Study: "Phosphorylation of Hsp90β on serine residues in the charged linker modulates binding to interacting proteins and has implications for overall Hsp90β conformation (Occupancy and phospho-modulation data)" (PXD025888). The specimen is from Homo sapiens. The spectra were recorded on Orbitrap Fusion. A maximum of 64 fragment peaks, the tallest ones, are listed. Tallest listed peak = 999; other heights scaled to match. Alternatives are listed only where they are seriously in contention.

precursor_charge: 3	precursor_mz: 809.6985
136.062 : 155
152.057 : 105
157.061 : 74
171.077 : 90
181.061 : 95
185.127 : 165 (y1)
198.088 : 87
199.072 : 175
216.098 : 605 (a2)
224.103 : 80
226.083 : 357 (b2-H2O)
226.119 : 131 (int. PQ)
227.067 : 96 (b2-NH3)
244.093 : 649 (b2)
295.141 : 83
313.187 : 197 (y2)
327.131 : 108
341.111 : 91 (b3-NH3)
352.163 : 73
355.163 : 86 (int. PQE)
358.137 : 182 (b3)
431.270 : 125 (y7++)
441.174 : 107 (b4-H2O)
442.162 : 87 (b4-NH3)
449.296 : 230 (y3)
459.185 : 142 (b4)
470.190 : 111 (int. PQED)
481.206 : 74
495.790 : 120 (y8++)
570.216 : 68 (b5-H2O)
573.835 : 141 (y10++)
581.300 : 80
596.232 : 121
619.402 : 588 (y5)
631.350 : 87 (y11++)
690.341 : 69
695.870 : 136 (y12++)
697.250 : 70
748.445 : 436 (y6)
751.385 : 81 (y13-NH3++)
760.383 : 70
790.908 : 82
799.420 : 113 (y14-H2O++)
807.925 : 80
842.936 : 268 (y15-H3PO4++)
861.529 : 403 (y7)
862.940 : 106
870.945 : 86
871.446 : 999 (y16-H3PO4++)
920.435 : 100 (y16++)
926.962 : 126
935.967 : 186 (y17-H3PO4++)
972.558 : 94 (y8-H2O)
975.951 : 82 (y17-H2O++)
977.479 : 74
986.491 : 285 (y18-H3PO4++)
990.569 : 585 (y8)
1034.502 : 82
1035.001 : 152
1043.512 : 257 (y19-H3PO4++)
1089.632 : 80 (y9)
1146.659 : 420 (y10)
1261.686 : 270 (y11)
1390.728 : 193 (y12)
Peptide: NENTEGS(+79.97)PQEDGVELEGLK(+8.01)QR(+10.01) (0.99)
PTMs: phosphorylation on S7, a heavy SILAC label on K19 and a heavy SILAC label on R21
Theoretical neutral mass: 2426.0718 Da
Error: +0.8 ppm
Order taken from the database: N1-E2, G6-Q9, G17-L18